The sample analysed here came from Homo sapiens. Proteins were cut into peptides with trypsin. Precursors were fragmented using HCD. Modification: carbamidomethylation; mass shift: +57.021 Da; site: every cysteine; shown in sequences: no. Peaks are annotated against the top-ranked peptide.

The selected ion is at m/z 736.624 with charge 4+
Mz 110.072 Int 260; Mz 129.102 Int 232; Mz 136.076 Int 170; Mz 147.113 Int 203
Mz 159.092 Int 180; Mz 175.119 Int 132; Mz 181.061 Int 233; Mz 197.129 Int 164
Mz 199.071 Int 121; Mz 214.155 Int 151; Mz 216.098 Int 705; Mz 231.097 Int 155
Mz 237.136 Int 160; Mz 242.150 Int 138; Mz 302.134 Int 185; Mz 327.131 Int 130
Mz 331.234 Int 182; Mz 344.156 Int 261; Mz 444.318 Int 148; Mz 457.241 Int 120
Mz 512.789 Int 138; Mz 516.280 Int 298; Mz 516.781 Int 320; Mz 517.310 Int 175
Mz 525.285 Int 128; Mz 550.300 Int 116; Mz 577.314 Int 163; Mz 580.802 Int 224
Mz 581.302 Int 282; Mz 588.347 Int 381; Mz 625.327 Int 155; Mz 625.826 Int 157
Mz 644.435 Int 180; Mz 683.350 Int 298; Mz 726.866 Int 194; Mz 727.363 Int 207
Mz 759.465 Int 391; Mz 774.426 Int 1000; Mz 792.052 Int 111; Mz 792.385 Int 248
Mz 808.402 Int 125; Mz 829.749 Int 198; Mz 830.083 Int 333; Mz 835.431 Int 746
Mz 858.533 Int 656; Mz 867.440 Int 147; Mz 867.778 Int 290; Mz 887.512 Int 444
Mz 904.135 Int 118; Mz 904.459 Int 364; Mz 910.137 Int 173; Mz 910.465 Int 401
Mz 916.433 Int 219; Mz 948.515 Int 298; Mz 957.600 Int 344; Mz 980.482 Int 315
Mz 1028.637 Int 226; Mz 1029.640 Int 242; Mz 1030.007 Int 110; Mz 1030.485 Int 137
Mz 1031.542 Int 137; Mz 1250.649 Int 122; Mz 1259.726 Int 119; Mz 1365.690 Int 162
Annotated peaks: 774.426 (y6), 216.098 (b2), 887.512 (y7), 910.465 (y22^3 13C), 588.347 (y5), 830.083 (y20^3 13C), 980.482 (y16^2), 683.350 (y11^2), 867.778 (y21^3 13C), 344.156 (b3), 110.072 (Imm-H), 792.385 (y19^3 13C), 916.433 (y15^2), 727.363 (y12^2 13C), 829.749 (y20^3), 726.866 (y12^2), 159.092 (Imm-W), 517.310 (y4), 910.137 (y22^3), 136.076 (Imm-Y), 577.314 (y9^2), 1365.690 (y11), 214.155 (internal QL-CO), 867.440 (y21^3), 512.789 (y8^2), 242.150 (internal QL), 175.119 (y1), 327.131 (b3-NH3), 808.402 (y13^2), 199.071 (b2-NH3), 457.241 (b4), 792.052 (y19^3)
Call: SQQLIEWVKDTYSPDEHLWATLQR
Assignment confidence: 99%
Not ruled out: nothing close
Mods: none | Cleavages seen: 16 of 23 | Protein: Beta-1,3-galactosyl-O-glycosyl-glycoprotein beta-1,6-N-acetylglucosaminyltransferase 3 (GCNT3, O95395) | Position in protein: 315-338 | Observed mass: 2942.467 Da